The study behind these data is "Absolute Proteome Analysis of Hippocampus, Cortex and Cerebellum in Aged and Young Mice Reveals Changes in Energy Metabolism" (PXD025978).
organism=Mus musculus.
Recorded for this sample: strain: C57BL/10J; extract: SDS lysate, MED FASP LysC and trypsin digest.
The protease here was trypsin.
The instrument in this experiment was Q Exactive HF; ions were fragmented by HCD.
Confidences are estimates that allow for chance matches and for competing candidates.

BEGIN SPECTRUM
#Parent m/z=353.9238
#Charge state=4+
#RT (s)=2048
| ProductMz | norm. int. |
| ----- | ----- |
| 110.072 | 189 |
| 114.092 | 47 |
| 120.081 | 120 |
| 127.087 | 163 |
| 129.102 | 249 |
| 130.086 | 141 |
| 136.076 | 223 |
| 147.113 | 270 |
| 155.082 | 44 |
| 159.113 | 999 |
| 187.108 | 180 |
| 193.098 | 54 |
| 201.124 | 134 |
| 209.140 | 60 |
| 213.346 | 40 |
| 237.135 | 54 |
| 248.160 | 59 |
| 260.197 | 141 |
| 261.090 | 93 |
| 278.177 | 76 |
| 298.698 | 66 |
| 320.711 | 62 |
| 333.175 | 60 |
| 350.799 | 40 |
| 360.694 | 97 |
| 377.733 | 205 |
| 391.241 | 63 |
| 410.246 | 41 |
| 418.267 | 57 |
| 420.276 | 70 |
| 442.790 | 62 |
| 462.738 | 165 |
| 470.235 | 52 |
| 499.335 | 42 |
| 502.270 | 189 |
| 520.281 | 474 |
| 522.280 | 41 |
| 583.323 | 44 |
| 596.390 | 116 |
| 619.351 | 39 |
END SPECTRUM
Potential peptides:
1. GPNGYGFHLHGEK 99%
Chemical formula: C64H89N19O18 | Monoisotopic mass: 1411.6633 Da | Share of listed intensity explained: 34% | Precursor neutral mass: 1411.666 Da
Fragment assignments:
| m/z | ion |
|---|---|
| 110.072 | Imm-H |
| 120.081 | Imm-F |
| 127.087 | a(2) |
| 129.102 | y(1)-H2O |
| 130.086 | y(1)-NH3 |
| 136.076 | Imm-Y |
| 147.113 | y(1) |
| 155.082 | b(2) |
| 333.175 | y(3) |
| 360.694 | y(6)++ |
| 462.738 | y(8)++ |
| 470.235 | y(4) |
| 583.323 | y(5) |